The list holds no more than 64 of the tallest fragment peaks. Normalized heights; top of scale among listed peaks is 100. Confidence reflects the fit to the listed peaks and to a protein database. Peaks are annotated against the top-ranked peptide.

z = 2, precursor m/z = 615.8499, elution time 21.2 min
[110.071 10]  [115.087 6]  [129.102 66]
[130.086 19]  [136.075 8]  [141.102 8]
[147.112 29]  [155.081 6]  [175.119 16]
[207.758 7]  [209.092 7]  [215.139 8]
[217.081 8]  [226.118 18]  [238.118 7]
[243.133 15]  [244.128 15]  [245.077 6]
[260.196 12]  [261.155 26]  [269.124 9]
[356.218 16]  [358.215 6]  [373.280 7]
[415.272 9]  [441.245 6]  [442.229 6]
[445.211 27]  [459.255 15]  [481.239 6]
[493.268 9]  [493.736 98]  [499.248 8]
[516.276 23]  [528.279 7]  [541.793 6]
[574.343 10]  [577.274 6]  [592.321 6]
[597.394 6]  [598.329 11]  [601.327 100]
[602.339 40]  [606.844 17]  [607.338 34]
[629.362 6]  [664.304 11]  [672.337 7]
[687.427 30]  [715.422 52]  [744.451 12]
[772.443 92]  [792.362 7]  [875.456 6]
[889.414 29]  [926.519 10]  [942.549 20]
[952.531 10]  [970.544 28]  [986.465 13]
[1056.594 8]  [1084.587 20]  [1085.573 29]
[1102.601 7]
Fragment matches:
147.11	y1 +K
261.16	y2 +N
459.26	y4 +PT
516.28	y5 +G
629.36	y6 +L
602.34	b6
715.42	b7 +L
358.22	b7²⁺
772.44	b8 +G
970.54	b10 +PT
1084.59	b11 +N
129.10	y1-H2O
130.09	y1-NH3
244.13	y2-NH3
441.25	y4-H2O
442.23	y4-NH3
499.25	y5-NH3
952.53	b10-H2O
574.34	a6
687.43	a7
744.45	a8
942.55	a10
1056.59	a11
606.84	prec-H2O²⁺
607.34	prec-NH3²⁺
Match: RFVAGALGPTNK
Confidence: probable, 90%
Modified residues: none; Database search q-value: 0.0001; Taxon: Homo sapiens; Residues the ladder does not order: R1-A6, P9-T10

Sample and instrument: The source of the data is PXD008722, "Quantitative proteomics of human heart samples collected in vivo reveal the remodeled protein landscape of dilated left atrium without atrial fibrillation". The sample is from Homo sapiens. Sample details: material: right atrium biopsy; clinical group: mitral valve regurgitation; fraction: 12. Protease for the digest: trypsin. Recorded with HCD fragmentation (instrument: Q Exactive).